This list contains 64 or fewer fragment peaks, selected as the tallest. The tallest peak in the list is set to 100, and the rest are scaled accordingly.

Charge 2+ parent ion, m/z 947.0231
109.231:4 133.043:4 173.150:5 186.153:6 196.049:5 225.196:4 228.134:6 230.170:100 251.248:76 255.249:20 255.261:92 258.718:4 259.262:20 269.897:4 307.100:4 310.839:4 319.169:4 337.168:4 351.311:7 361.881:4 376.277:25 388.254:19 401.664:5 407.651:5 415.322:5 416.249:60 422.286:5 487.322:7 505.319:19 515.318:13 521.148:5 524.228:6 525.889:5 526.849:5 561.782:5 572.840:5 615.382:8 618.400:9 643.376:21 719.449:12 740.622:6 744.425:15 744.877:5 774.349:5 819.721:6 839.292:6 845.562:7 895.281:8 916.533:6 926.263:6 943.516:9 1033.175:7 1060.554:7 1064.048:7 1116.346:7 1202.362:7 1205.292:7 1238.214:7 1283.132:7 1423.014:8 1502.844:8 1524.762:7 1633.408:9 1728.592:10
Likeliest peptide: (+229.16)-WVQTAQC(+57.02)ATIEK(+229.16) (99%)
Mods: a TMT 6/10/11-plex tag on the N-terminus, carbamidomethylation on C7 and a TMT 6/10/11-plex tag on K12; Formula: C78[13C]8H139N19[15N]2O24S; Calculated monoisotopic mass: 1892.0232 Da; Error: +4.5 ppm; Share of listed intensity explained: 41%; Bonds covered: 9 of 11; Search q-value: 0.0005; Taxon: Mytilus galloprovincialis; Precursor neutral mass: 1892.032 Da
Peak labels: cleaved tag (230.170) | b1 (416.249) | y1 (376.277) | b3 (643.376) | a1 (388.254) | y2 (505.319) | b4 (744.425) | b2 (515.318) | y4 (719.449) | y3 (618.400) | b6 (943.516) | a3 (615.382) | y7-H2O (1060.554) | a2 (487.322) | imm(C(cam)) (133.043)

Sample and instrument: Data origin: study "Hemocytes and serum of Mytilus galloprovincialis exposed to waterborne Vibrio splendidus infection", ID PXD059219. The biological source of the sample is Mytilus galloprovincialis. Sample conditions: run type: fraction series; material: hemocytes; tmt mix: 5 control and 5 Vibrio splendidus infected pools; fraction: high pH fraction 6. Protease for the digest: trypsin. The measurements were made on LTQ Orbitrap Elite.